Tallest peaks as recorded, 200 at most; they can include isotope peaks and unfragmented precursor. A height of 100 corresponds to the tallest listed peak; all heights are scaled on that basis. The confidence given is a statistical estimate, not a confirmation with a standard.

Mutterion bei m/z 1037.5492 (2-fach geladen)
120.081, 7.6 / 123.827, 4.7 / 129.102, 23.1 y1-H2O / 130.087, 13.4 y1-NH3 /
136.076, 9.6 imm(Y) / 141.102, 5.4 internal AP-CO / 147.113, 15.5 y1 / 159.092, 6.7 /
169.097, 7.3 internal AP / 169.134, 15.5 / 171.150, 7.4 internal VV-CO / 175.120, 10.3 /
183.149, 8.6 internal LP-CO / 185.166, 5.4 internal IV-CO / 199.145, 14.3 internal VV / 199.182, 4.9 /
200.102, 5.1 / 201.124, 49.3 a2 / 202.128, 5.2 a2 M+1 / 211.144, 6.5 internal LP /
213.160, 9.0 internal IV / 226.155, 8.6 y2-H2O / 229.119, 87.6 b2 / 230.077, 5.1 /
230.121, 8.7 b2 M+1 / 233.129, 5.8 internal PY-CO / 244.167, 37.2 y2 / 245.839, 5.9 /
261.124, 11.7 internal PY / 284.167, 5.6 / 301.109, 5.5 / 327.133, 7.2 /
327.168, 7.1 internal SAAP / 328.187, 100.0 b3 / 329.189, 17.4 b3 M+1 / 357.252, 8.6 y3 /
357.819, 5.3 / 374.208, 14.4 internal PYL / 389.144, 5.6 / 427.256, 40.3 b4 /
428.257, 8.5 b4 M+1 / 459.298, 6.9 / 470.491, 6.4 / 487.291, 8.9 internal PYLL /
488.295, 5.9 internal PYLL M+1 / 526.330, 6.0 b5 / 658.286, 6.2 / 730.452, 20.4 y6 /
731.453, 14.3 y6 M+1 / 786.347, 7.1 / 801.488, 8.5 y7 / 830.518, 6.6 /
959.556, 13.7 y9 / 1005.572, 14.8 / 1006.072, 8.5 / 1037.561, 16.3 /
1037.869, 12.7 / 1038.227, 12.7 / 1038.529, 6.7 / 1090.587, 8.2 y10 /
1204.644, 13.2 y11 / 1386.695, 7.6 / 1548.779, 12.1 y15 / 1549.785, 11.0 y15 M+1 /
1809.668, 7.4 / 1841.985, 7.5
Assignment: DIVVVGGTENMSAAPYLLPK
Conf.: 0.99
PTMs: none; Explained intensity: 75%; Cleavages seen: 12 of 19; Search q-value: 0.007; Order taken from the database: D1-I2, G6-E9, S12-A13, P15-L17

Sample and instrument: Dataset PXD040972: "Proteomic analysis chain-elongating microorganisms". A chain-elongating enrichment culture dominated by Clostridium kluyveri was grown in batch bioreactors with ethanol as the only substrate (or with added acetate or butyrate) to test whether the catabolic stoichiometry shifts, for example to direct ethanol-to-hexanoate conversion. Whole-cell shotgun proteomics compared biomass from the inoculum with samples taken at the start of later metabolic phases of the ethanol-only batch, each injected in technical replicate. Conditions of this sample: organism: Clostridium kluyveri-dominated enrichment culture; material: cell pellet; medium: mineral medium. The proteins underwent trypsin digestion. The peptide ions were fragmented by HCD; the mass spectrometer was Q Exactive.